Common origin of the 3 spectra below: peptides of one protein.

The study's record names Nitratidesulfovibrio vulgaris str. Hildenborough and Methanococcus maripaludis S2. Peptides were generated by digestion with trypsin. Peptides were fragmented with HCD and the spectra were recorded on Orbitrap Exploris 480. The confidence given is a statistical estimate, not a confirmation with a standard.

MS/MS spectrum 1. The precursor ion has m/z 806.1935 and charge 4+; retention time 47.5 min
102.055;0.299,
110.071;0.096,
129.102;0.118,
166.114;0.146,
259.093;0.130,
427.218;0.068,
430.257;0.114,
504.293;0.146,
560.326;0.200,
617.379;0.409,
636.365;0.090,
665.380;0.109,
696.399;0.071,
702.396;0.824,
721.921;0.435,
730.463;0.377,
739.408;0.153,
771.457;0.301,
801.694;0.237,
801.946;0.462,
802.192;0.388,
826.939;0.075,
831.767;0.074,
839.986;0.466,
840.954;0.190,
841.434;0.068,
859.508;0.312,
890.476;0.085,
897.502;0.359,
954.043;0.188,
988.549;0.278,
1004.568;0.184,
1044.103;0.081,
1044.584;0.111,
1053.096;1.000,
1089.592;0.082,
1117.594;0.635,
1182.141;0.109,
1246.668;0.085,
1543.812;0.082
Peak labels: 102.055 Imm-E, 110.071 Imm-H, 166.114 y2^2, 259.093 EE internal, 427.218 PTLD internal, 430.257 b7^2, 504.293 b4, 560.326 y14^3, 617.379 b5, 636.365 y16^3, 665.380 y11^2, 702.396 y18^3, 721.921 y12^2, 730.463 b6, 771.457 y13^2, 801.694 parent-H2O^4, 801.946 parent-NH3^4, 802.192 parent-NH3^4 iso1, 839.986 y14^2, 859.508 b7, 890.476 b15^2, 897.502 y15^2, 954.043 y16^2, 988.549 b8, 1004.568 y17^2, 1044.584 y18-NH3^2, 1053.096 y18^2, 1089.592 a9, 1117.594 b9, 1182.141 y20^2, 1246.668 y21^2, 1543.812 b13
Interpretation: RYAILIEEEPTLDHVLSLNIESILERR 0.99

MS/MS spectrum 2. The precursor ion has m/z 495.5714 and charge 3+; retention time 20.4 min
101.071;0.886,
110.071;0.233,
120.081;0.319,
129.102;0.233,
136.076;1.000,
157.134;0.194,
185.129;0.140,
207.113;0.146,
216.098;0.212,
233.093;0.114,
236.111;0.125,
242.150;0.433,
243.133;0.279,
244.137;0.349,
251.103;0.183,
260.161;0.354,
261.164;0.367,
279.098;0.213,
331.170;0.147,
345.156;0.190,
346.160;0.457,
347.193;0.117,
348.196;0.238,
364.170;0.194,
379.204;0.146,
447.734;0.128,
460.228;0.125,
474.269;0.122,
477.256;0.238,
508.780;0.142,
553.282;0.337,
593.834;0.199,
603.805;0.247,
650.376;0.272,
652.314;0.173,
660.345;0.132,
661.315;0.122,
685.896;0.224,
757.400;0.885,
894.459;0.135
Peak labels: 110.071 Imm-H, 136.076 Imm-Y, 251.103 a2, 279.098 b2, 379.204 y6^2, 447.734 y7^2, 474.269 y4, 553.282 y9^2, 603.805 y10^2, 652.314 y11-H2O^2, 660.345 y5, 661.315 y11^2, 757.400 y6, 894.459 y7
Interpretation: YDTPNHPWIGER 0.99

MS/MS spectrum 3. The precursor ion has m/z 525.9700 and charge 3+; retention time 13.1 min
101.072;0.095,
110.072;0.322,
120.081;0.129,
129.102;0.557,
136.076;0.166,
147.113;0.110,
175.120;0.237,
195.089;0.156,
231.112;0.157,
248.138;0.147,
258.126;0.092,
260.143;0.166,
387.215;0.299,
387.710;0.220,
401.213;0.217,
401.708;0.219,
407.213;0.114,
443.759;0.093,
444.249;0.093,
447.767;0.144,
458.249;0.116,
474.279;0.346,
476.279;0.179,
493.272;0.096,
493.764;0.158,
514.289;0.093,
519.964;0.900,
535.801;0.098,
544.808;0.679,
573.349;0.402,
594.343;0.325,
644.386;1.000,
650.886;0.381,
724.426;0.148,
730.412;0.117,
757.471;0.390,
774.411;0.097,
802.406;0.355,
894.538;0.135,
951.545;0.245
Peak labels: 101.072 a1, 110.072 Imm-H, 120.081 Imm-F, 175.120 y1, 195.089 HG internal, 248.138 a2, 258.126 b2-H2O, 401.213 b7-H2O^2, 401.708 b7-NH3^2, 447.767 y8^2, 458.249 b8-NH3^2, 474.279 y4, 476.279 y9^2, 493.272 b9-H2O^2, 493.764 b9-NH3^2, 519.964 parent-H2O^3, 544.808 y10^2, 573.349 y5, 594.343 y11^2, 644.386 y6, 650.886 y12^2, 724.426 y13^2, 757.471 y7, 802.406 b7-NH3, 894.538 y8, 951.545 y9
Interpretation: QFIVHGHIAVNGKR 0.99

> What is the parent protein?
Small ribosomal subunit protein uS4 (rps4, Q6LXN0, Methanococcus maripaludis).

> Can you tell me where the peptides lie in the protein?
YDTPNHPWIGER (11-22), RYAILIEEEPTLDHVLSLNIESILERR (79-105), QFIVHGHIAVNGKR (124-137).

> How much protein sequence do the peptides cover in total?
covered=53; length=178 residues; coverage=30%